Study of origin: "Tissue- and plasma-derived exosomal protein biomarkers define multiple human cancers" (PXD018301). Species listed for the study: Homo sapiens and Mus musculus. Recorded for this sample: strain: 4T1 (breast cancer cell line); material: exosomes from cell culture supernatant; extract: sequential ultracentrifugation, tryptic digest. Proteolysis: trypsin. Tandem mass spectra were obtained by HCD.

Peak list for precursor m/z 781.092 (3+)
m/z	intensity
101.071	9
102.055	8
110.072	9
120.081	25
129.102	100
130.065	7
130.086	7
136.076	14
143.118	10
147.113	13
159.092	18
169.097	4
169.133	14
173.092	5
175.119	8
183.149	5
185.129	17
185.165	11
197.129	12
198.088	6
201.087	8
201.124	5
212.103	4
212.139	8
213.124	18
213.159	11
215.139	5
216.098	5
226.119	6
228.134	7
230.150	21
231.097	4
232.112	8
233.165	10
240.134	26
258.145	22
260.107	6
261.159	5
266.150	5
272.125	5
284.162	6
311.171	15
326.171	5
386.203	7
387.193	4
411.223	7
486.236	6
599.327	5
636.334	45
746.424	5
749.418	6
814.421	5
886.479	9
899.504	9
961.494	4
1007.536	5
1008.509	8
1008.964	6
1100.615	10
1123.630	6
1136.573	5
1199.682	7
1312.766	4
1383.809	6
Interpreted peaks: 147.11 is y1, 411.22 is y3, 636.33 is y5, 749.42 is y6, 886.48 is y7, 1100.62 is y9, 1199.68 is y10, 1312.77 is y11, 1383.81 is y12, 899.50 is y16²⁺, 258.15 is b2, 386.20 is b4, 130.09 is y1-NH3, 240.13 is b2-H2O, 311.17 is b3-H2O, 129.10 is a1, 230.15 is a2, 169.10 is AP internal, 169.13 is PV-CO internal, 173.09 is TA internal, 185.13 is AL internal, 185.17 is LV-CO internal, 197.13 is PV internal, 198.09 is AGS-H2O internal, 201.12 is VT internal, 213.16 is LV internal, 215.14 is TI internal, 216.10 is AGS internal, 226.12 is PQ internal, 266.15 is PVS-H2O internal, 284.16 is PVS internal, 486.24 is PVSMA internal, 599.33 is PVSMAL internal, 101.07 is imm(Q), 110.07 is imm(H), 136.08 is imm(Y)
Ranked matches:
1. [+57.0215]-VTAGSAPVSMALVTIHIPQYTK (0.75)
2. anything else (0.25)
Observed mass: 2340.254 Da